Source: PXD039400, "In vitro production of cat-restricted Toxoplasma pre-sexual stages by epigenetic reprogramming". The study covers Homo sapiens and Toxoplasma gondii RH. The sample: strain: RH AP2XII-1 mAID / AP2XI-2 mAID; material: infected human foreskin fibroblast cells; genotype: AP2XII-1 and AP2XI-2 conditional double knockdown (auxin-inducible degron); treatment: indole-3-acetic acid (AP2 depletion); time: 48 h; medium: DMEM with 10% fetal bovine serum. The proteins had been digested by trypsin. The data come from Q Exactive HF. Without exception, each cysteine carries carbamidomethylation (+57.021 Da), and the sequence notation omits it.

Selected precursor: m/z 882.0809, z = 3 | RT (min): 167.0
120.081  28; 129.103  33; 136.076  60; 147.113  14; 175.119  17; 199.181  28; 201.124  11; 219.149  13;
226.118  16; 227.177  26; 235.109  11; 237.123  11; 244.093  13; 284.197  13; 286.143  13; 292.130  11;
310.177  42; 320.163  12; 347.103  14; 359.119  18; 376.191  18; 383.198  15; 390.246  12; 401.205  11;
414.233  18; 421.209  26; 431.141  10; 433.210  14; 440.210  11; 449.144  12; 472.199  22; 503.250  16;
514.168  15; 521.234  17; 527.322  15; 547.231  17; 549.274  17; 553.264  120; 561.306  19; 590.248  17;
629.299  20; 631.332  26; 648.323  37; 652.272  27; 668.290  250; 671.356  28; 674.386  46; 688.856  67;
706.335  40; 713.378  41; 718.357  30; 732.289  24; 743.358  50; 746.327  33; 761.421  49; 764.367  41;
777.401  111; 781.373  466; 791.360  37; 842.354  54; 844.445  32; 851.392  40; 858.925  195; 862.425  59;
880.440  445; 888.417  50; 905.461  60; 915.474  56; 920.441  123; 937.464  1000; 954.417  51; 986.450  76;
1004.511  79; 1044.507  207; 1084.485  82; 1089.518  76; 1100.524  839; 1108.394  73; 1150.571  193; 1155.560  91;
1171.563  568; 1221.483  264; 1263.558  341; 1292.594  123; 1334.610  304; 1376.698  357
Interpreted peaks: y1 (147.113), y2 (310.177), y4 (553.264), y5 (668.290), y6 (781.373), y7 (880.440), y8 (937.464), y9 (1100.524), y10 (1171.563), b4 (414.233), b5 (527.322), b6 (674.386), b7 (761.421), y1-H2O (129.103), y3-H2O (421.209), y7-H2O (862.425), y8-NH3 (920.441), b13-H2O (1292.594), int. FS (235.109), int. NE (244.093), int. GDL (286.143), int. AYG (292.130), int. YGV (320.163), int. DNE (359.119), int. GDLF (433.210), imm(F) (120.081), imm(Y) (136.076)
ID: LKGDLFSCGSGSTYAYGVLDNEYK
Probability correct: 99%
Calculated mass: 2643.2163 Da | Precursor error: +1.7 ppm | Explained intensity: 55% | Bond coverage: 13 of 23 | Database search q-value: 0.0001 | From protein: Proteasome subunit beta (BN1205_070920, B9PQJ5) | Residues: 219-242 | Organism: Toxoplasma gondii | Measured neutral mass: 2643.221 Da | Order not shown by the fragments: L1-D4, C8-Y14, N21-E22